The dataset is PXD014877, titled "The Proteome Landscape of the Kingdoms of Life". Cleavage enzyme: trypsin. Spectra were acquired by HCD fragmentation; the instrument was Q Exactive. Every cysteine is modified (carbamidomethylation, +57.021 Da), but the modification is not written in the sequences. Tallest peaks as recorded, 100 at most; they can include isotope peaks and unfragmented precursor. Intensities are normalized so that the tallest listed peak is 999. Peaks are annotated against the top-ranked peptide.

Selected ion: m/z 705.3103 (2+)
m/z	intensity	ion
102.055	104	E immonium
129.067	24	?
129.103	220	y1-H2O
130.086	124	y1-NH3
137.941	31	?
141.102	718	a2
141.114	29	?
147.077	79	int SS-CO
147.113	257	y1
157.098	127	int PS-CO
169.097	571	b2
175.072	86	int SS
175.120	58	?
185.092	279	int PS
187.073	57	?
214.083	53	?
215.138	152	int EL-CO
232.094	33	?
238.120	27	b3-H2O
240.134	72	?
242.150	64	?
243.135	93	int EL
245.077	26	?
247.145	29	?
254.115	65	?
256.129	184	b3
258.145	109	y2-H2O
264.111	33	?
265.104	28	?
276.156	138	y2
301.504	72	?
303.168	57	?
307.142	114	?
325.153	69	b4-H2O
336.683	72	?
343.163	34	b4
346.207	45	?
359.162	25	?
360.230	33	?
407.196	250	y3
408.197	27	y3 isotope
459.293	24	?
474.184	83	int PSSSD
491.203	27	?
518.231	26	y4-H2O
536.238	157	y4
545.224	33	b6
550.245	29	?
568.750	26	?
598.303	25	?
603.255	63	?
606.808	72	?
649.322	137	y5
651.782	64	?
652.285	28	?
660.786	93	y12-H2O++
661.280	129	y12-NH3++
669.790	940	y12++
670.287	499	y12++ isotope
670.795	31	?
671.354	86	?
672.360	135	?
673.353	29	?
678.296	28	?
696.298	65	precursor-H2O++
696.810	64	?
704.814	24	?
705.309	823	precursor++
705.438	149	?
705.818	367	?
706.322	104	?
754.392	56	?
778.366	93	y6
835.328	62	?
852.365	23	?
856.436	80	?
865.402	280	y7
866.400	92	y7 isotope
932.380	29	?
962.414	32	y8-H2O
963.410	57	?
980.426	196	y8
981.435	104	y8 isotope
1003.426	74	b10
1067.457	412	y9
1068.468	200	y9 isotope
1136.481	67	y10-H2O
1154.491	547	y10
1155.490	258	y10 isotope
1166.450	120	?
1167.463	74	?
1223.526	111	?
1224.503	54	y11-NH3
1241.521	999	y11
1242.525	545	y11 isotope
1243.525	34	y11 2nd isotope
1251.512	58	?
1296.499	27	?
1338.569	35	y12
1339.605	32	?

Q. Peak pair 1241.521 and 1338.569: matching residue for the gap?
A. Subtraction gives 97.048, which matches the residue mass of proline (P) (97.053).

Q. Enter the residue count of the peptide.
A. A total of 13 residues.

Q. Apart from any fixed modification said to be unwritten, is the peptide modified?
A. Modifications to report: none.

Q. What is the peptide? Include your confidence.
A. APSSSDSELEMEK
Probability correct: 99%

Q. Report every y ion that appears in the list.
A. y1, y2, y3, y4, y5, y6, y7, y8, y9, y10, y11 and y12.

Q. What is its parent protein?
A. Hepatoma-derived growth factor-related protein 2 (HDGFRP2, A0A8V1A7X4, Gallus gallus), residues 375 to 387.

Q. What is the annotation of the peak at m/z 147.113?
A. m/z 147.113 is identified as y1, representing the last residue (K), charge 1+.